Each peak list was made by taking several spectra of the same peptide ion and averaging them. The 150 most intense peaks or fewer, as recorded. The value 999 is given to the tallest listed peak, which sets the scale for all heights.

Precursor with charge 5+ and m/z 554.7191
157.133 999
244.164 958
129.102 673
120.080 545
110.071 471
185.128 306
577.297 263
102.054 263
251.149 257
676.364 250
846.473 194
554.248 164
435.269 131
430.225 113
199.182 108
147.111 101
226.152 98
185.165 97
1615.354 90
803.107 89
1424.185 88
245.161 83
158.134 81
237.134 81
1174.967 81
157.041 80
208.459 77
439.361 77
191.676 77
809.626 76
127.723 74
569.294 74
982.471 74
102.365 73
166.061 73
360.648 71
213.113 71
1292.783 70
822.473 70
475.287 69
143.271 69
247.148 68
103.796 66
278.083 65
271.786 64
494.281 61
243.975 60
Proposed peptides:
#1 ALLHVAKVIEEAKALAEHGIVFGEPK: 90%
Bonds covered: 9 of 25 | Protein: Dihydrolipoyl dehydrogenase (lpdA, P0A9P0) | Protein positions: 55-80
Fragment assignments: a2 157.133, y2 244.164, y1-H2O 129.102, immonium F 120.080, immonium H 110.071, b2 185.128, y5 577.297, immonium E 102.054, internal LH 251.149, y6 676.364, y8 846.473, b4 435.269, y4 430.225, y1 147.111, y2-H2O 226.152, b7+++ 245.161, a2 M+1 158.134, internal HV 237.134, internal VF 247.148

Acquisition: The specimen is from Escherichia coli. The spectra were recorded with HCD fragmentation.